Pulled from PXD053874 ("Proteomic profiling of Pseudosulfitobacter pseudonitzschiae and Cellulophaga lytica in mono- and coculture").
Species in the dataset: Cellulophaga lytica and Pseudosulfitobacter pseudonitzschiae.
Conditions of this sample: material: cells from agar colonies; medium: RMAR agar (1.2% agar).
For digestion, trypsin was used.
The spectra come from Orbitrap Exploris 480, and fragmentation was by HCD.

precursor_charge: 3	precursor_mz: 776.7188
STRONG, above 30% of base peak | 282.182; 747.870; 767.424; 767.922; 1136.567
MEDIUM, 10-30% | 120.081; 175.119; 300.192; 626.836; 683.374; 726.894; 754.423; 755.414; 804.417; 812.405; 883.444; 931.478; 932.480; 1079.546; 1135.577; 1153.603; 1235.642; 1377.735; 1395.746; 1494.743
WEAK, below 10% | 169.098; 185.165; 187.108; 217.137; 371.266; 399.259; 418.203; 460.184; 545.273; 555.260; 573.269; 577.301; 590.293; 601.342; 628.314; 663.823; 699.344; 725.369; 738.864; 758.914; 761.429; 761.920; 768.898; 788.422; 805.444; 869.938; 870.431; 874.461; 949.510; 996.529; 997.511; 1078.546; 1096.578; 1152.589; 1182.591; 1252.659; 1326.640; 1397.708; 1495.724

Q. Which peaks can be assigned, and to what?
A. y1 at 175.119 | y4 at 418.203 | y5 at 555.260 | y7 at 725.369 | y8 at 812.405 | y9 at 883.444 | y10 at 996.529 | y12 at 1182.591 | y14 at 1326.640 | y14^2+ at 663.823 | y15^2+ at 699.344 | y16 at 1494.743 | y16^2+ at 747.870 | y17^2+ at 804.417 | y18^2+ at 869.938 | b6 at 590.293 | b9 at 931.478 | y16-18^2+ at 738.864 | b5-17 at 460.184 | b6-17 at 573.269 | int IPA at 282.182 | imm F at 120.081

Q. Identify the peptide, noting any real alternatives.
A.
1) ASFGNIMIPAGSGELASGLHGEGR | 99%